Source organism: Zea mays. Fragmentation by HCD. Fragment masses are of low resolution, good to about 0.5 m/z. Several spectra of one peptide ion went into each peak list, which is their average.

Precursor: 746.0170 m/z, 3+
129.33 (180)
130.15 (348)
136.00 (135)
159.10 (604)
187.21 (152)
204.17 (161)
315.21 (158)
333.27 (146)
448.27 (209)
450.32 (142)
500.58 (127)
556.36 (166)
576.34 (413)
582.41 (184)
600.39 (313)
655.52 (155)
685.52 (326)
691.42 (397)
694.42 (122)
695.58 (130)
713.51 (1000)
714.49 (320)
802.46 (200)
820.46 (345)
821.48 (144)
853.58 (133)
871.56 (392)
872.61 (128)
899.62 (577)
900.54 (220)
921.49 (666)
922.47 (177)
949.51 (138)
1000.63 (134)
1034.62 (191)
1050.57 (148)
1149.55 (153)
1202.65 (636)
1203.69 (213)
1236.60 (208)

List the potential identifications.
RDNLTLWTSDLTEDGADEGK
Estimated confidence: confident
Not ruled out: none

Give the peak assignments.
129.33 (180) unknown
130.15 (348) y1-NH3
136.00 (135) unknown
159.10 (604) W immonium
187.21 (152) y2-NH3
204.17 (161) y2
315.21 (158) y3-H2O
333.27 (146) y3
448.27 (209) y4
450.32 (142) b7++
500.58 (127) unknown
556.36 (166) unknown
576.34 (413) y6
582.41 (184) b5-H2O
600.39 (313) b5
655.52 (155) unknown
685.52 (326) a6
691.42 (397) y7
694.42 (122) unknown
695.58 (130) unknown
713.51 (1000) b6
714.49 (320) b6 13C
802.46 (200) y8-H2O
820.46 (345) y8
821.48 (144) y8 13C
853.58 (133) unknown
871.56 (392) a7
872.61 (128) unknown
899.62 (577) b7
900.54 (220) b7 13C
921.49 (666) y9
922.47 (177) y9 13C
949.51 (138) unknown
1000.63 (134) b8
1034.62 (191) y10
1050.57 (148) unknown
1149.55 (153) y11
1202.65 (636) b10
1203.69 (213) b10 13C
1236.60 (208) y12